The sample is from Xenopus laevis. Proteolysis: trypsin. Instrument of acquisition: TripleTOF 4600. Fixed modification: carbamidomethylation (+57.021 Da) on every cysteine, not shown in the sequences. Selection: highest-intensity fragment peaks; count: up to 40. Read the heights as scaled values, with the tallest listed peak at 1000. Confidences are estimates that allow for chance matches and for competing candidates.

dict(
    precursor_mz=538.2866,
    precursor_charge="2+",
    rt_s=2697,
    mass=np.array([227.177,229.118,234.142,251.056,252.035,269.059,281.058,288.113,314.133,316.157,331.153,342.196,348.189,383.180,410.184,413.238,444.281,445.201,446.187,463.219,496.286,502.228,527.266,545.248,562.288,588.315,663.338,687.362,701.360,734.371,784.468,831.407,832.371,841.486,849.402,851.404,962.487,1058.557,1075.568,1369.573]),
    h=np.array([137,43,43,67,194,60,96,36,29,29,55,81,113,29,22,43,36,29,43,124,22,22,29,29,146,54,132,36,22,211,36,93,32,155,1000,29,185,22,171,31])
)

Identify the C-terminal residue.
Lysine (K)

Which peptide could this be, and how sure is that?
{"ILDATVDNSK": "high, 99%"}

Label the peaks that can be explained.
234.142 is y2; 348.189 is y3; 463.219 is y4; 562.288 is y5; 663.338 is y6; 734.371 is y7; 849.402 is y8; 962.487 is y9; 227.177 is b2; 413.238 is b4; 445.201 is y4-18; 446.187 is y4-17; 832.371 is y8-17; 496.286 is b5-18; 1075.568 is p; 229.118 is internal-LD

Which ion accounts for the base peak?
m/z 849.402 is labelled y8, which refers to the last 8 residues (DATVDNSK), charge 1+.